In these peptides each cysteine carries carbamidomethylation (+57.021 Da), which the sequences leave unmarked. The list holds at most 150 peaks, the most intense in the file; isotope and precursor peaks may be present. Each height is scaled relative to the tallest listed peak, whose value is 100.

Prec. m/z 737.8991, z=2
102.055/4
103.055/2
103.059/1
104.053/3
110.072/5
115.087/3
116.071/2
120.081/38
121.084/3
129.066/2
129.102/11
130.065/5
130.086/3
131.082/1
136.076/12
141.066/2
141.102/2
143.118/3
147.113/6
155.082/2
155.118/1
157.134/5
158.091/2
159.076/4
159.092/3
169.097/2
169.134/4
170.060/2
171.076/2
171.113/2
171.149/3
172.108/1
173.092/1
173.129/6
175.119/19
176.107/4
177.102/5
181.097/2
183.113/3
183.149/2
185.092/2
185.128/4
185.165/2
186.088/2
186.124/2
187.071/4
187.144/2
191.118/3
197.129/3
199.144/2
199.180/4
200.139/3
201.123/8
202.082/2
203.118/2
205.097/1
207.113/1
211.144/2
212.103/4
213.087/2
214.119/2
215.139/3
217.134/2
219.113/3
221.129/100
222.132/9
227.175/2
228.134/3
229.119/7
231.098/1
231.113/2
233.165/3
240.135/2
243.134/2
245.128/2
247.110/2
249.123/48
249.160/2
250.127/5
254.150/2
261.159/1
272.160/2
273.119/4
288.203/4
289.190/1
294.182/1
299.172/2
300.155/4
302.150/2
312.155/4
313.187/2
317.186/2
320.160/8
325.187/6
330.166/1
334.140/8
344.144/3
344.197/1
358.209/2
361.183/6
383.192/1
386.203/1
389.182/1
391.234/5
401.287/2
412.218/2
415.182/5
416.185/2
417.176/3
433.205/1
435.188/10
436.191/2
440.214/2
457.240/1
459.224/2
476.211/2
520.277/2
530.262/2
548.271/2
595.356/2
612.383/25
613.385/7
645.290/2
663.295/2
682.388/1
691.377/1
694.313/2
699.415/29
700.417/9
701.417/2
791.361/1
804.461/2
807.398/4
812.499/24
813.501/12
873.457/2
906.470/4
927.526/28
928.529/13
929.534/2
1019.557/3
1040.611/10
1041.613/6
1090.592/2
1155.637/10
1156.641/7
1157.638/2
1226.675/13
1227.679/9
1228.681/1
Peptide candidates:
1. TFADLDLSPNLLR	0.99
Chemical formula: C66H107N17O21; Precursor mass error: +0.6 ppm; Cleavages seen: 10 of 12; Species: Aliivibrio salmonicida
Fragment matches:
mz,ion
175.12,y1
288.20,y2
401.29,y3
612.38,y5
699.42,y6
812.50,y7
927.53,y8
1040.61,y9
1155.64,y10
1226.68,y11
249.12,b2
320.16,b3
435.19,b4
548.27,b5
663.30,b6
158.09,y1-NH3
595.36,y5-NH3
682.39,y6-NH3
231.11,b2-H2O
302.15,b3-H2O
417.18,b4-H2O
530.26,b5-H2O
645.29,b6-H2O
221.13,a2
520.28,a5
159.08,int AD-CO
173.13,int LS-CO
183.11,int LS-H2O
185.09,int SP
187.07,int AD
191.12,int FA-CO
199.18,int LL-CO
200.14,int NL-CO
201.12,int LS
212.10,int PN
219.11,int FA
227.18,int LL
228.13,int NL
229.12,int DL
300.16,int ADL
325.19,int PNL
334.14,int FAD
344.14,int DLD
412.22,int LSPN
415.18,int ADLD
120.08,Imm-F
121.08,Imm-F M+1
222.13,a2 M+1
250.13,b2 M+1
416.19,int ADLD M+1
436.19,b4 M+1
613.39,y5 M+1
700.42,y6 M+1
701.42,y6 M+2
813.50,y7 M+1
928.53,y8 M+1
929.53,y8 M+2
1041.61,y9 M+1
1156.64,y10 M+1
1157.64,y10 M+2
1227.68,y11 M+1
1228.68,y11 M+2

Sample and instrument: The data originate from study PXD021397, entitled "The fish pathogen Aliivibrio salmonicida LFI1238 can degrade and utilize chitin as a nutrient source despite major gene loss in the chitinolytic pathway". Sample organism: Aliivibrio salmonicida LFI1238. Experimental condition: strain: LFI1238; medium: minimal medium with 1% beta-chitin as sole carbon source; time: mid-exponential phase. The digesting enzyme was trypsin. Instrument used: Q Exactive. Fragmentation used: HCD.